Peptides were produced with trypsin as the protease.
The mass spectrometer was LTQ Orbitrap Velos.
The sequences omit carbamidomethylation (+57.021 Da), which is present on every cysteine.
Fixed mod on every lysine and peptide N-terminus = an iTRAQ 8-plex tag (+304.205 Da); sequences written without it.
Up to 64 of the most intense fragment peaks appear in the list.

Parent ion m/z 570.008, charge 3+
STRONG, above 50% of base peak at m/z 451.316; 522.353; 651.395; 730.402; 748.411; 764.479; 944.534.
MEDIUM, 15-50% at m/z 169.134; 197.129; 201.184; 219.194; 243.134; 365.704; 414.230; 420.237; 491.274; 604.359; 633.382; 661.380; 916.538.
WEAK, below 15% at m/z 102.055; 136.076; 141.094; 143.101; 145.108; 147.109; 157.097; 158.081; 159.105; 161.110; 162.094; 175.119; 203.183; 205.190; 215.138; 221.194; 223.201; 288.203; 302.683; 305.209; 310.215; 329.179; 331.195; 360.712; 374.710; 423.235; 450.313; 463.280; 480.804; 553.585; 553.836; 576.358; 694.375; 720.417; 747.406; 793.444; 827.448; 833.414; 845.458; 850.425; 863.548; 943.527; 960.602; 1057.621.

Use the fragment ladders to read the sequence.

Precursor neutral mass is 1707.002 Da (m/z 570.008, charge state 3+).

Series: y; read from: C-terminus; start: water plus a proton (19.018):
y1 451.316: +432.298 = K(+304.21)
y2 522.353: +71.037 = A
y3 651.395: +129.042 = E
y4 764.479: +113.084 = L/I
y5 863.548: +99.069 = V
y6 960.602: +97.054 = P
Subtracting the last y ion from MH+: 747.41 = residues left unassigned

For the b series, read from the N-terminus and start from a proton (1.007):
b1 420.237: +419.230 = D with the terminal +304.21
b2 491.274: +71.037 = A
b3 604.359: +113.085 = L/I
b4 661.380: +57.021 = G
b5 748.411: +87.031 = S
b6 845.458: +97.047 = P
b7 944.534: +99.076 = V
b8 1057.621: +113.087 = L/I
Remaining mass between the last b ion and MH+ - H2O: 632.38 = residues left unassigned

DAIGSPVIEAK matches; calculated mass 1707.003 Da. The masses do not tell L from I, so that choice is not read from the ladders.

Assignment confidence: 99%
Fragment matches:
* 451.32 = y1
* 522.35 = y2
* 651.40 = y3
* 764.48 = y4
* 863.55 = y5
* 960.60 = y6
* 480.80 = y6++
* 420.24 = b1
* 491.27 = b2
* 604.36 = b3
* 661.38 = b4
* 748.41 = b5
* 845.46 = b6
* 944.53 = b7
* 1057.62 = b8
* 633.38 = y3-H2O
* 730.40 = b5-H2O
* 827.45 = b6-H2O
* 463.28 = a2
* 576.36 = a3
* 720.42 = a5
* 916.54 = a7
* 169.13 = int(PV-CO)
* 197.13 = int(PV)
* 215.14 = int(IE-CO)
* 243.13 = int(IE)
* 329.18 = int(AIGS)
* 102.06 = immonium E
* 305.21 = cleaved tag